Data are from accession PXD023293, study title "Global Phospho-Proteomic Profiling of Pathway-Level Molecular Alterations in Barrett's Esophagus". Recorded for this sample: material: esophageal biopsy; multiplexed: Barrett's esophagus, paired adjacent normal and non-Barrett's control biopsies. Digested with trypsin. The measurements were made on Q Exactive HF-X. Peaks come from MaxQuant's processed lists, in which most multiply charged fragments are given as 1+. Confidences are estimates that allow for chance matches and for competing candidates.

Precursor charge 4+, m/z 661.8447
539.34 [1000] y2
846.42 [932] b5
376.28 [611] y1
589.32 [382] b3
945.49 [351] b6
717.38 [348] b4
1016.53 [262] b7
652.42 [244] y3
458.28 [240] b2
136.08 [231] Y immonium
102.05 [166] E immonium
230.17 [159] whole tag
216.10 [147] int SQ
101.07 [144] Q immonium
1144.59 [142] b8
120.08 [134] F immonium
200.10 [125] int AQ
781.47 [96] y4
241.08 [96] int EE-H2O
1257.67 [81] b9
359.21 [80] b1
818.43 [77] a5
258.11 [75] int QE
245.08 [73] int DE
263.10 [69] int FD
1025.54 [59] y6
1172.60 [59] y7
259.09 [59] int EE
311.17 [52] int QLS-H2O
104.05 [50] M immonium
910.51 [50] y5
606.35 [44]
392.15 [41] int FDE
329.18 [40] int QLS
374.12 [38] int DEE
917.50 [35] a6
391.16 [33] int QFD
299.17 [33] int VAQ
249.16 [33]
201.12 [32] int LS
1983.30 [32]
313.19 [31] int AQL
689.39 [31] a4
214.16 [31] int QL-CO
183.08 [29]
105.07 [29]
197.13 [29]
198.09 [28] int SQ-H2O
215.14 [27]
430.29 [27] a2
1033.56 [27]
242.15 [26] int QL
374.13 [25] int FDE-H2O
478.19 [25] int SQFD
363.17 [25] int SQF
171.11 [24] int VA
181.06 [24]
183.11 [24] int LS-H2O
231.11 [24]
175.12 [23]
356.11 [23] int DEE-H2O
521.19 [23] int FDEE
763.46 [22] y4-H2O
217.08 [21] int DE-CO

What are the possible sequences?
- [+229.1629]-EVMQEVAQLSQFDEELYK[+229.1629]: 0.99

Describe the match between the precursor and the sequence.
The calculated m/z equals 661.8450; accordingly, the error equals -0.4 ppm.